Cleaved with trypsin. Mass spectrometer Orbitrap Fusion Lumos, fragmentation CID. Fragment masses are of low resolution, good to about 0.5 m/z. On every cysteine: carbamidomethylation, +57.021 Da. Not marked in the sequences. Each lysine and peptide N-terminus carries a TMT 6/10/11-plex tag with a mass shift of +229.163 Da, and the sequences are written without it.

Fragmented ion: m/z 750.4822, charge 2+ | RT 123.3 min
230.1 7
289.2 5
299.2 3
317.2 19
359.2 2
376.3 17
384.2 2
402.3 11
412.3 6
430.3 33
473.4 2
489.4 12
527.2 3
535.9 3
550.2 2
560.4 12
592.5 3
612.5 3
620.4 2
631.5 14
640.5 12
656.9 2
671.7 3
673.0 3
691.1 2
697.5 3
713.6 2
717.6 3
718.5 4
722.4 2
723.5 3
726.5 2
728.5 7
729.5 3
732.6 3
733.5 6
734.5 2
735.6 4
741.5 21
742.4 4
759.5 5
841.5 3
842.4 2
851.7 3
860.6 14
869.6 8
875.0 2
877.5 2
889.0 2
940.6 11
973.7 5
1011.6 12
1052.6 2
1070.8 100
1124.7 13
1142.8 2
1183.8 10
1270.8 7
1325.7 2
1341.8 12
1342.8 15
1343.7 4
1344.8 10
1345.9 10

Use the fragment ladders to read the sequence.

Given a precursor m/z of 750.4822 and a charge of 2+, the neutral mass equals 1498.950 Da.

Beginning at water plus a proton (19.018), read the y ions from the C-terminus:
y1 376.3: +357.3 = K(+229.16)
y2 489.4: +113.1 = L/I
y3 560.4: +71.0 = A
y4 631.5: +71.1 = A
y5 759.5: +128.0 = Q
y6 860.6: +101.1 = T
y7 973.7: +113.1 = L/I
y8 1070.8: +97.1 = P
y9 1183.8: +113.0 = L/I
Step from the last y ion to MH+: 316.2 = S with the terminal +229.16

From a start of one proton (1.007), the b ions read from the N-terminal end:
b1 317.2: +316.2 = S with the terminal +229.16
b2 430.3: +113.1 = L/I
b4 640.5: +210.2 = a gap consistent with L/I + P
b6 869.6: +229.1 = a gap consistent with D + N, or Q + T
b7 940.6: +71.0 = A
b8 1011.6: +71.0 = A
b9 1124.7: +113.1 = L/I
Mass difference, last b ion to MH+ minus H2O: 357.2 = K(+229.16)

Calculated mass 1498.949 Da; matched peptide SLPLTQAALK. The steps do not tell L from I, so the letters chosen there are not shown by the ladders.

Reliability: 0.99
Identified fragments: y1 +K = 376.3; y2 +L = 489.4; y3 +A = 560.4; y4 +A = 631.5; y5 +Q = 759.5; y6 +T = 860.6; y7 +L = 973.7; y8 +P = 1070.8; y8++ = 535.9; y9 +L = 1183.8; y9++ = 592.5; b1 +S = 317.2; b2 +L = 430.3; b4 +PL = 640.5; b6 +TQ = 869.6; b7 +A = 940.6; b8 +A = 1011.6; b9 +L = 1124.7; y1-NH3 = 359.2; y8-H2O = 1052.6; b2-H2O = 412.3; b5-H2O = 723.5; a1 = 289.2; a2 = 402.3; a4 = 612.5; a6 = 841.5